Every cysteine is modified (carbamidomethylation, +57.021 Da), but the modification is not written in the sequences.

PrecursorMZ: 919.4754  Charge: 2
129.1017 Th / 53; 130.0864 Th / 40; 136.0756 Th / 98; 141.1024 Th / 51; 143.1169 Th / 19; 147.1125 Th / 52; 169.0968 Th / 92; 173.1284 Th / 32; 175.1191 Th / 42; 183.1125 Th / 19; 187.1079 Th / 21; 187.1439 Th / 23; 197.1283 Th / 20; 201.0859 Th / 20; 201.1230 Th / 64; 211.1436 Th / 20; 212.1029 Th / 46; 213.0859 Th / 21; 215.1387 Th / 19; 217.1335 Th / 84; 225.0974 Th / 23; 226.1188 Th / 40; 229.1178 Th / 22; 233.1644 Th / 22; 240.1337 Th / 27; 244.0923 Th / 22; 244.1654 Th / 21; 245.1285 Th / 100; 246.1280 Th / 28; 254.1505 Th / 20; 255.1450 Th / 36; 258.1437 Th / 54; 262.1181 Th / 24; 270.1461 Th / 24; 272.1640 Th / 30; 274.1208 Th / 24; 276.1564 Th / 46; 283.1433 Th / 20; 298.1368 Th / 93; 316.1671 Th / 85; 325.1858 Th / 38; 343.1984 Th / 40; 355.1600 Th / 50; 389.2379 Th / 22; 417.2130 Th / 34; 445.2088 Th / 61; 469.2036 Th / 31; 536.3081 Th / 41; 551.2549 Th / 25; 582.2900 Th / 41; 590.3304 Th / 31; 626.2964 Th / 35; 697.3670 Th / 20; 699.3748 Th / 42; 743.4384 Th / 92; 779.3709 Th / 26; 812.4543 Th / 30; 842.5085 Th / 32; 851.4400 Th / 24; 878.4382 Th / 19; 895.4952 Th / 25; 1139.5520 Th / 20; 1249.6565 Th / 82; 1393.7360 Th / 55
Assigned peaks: 129.1017 (y1-H2O+), 130.0864 (y1-NH3+), 136.0756 (Y immonium), 147.1125 (y1+), 217.1335 (a2+), 245.1285 (b2+), 258.1437 (y2-H2O+), 276.1564 (y2+), 316.1671 (b3+), 355.1600 (internal EPQ), 389.2379 (y3+), 417.2130 (a4+), 445.2088 (b4+), 469.2036 (internal PQEN), 536.3081 (y4+), 582.2900 (internal PQENI), 697.3670 (y11++), 699.3748 (y5+), 812.4543 (y6+), 1393.7360 (y11+)
Matches:
* FPAEPQENILYFIEK	99%
PTMs: none | Chemical formula: C88H128N18O25 | Calculated monoisotopic mass: 1836.9298 Da | Matched intensity: 41% | Backbone bonds with an ion: 9 of 14 | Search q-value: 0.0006 | Precursor neutral mass: 1836.936 Da | Order not shown by the fragments: F1-P2, P5-I9

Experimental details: The sample was digested using trypsin. Instrument: Q Exactive; fragmentation: HCD.